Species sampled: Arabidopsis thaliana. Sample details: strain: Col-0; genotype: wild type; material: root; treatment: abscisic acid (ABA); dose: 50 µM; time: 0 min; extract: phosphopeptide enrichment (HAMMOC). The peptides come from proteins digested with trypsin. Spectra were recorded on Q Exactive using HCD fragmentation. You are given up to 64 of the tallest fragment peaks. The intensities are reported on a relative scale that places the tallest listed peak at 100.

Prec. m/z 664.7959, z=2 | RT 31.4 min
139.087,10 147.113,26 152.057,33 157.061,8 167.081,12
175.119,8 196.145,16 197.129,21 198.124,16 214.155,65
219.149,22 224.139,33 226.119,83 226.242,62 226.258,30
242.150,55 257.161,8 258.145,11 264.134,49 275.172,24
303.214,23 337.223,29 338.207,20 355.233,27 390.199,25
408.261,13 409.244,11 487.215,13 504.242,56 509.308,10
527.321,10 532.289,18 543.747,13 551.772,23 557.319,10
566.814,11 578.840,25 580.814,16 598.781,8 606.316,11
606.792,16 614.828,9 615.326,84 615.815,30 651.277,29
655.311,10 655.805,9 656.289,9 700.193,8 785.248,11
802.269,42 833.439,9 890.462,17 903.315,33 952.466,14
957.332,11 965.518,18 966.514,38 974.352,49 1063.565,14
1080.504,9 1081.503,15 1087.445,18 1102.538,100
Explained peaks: y1 (147.113), y2 (275.172), y3 (390.199), y4 (504.242), y5 (651.277), y6 (802.269), y7 (903.315), y8 (974.352), y9 (1087.445), b2 (242.150), b3 (355.233), b5 (527.321), y2-H2O (257.161), y2-NH3 (258.145), y4-NH3 (487.215), y6-NH3 (785.248), y8-NH3 (957.332), b2-H2O (224.139), b3-H2O (337.223), b3-NH3 (338.207), b4-H2O (408.261), b4-NH3 (409.244), b5-H2O (509.308), a2 (214.155), parent-NH3^2 (656.289)
Suggested sequence: QIIATC(+47.98)M(+15.99)NDQK, probability 90%
Calculated mass: 1327.5748 Da
Mass error: +1.8 ppm
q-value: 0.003
Source protein: Elongation factor 2 (LOS1, Q9ASR1)
Protein positions: 281-291
Protein's organism: Arabidopsis thaliana
Observed mass: 1327.577 Da
Residues the ladder does not order: Q1-I2